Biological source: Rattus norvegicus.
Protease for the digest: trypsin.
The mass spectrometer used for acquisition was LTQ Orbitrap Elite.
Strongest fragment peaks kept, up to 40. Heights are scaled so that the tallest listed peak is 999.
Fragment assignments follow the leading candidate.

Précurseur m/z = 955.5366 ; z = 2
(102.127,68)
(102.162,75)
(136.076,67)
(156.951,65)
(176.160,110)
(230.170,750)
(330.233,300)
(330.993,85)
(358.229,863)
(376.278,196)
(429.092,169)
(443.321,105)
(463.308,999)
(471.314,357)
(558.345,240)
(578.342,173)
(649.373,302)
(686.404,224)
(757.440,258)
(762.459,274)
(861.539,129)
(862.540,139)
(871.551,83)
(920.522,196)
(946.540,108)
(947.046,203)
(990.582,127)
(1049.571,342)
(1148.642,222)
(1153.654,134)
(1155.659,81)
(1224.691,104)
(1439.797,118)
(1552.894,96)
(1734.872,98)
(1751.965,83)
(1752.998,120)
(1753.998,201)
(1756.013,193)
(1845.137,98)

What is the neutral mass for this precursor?
Multiplying (m/z − 1.00728) by 2 gives a neutral mass of 1909.059 Da.

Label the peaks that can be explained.
376.28 y1, 463.31 y2, 578.34 y3, 649.37 y4, 762.46 y5, 861.54 y6, 990.58 y7, 1224.69 y9, 358.23 b1, 471.31 b2, 558.35 b3, 686.40 b4, 757.44 b5, 920.52 b6, 330.23 a1, 443.32 a2, 946.54 precursor-H2O++, 136.08 imm Y, 230.17 tag ion, 862.54 y6 13C, 947.05 precursor-H2O++ 13C

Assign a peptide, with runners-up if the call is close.
[TMT6plex]-QISQAYEVLADSK[TMT6plex]
Confidence in the match: 0.99
Other candidates: none found

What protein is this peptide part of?
DnaJ homolog subfamily A member 1 (Dnaja1, P63036), residues 47 to 59.

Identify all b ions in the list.
b1, b2, b3, b4, b5 and b6.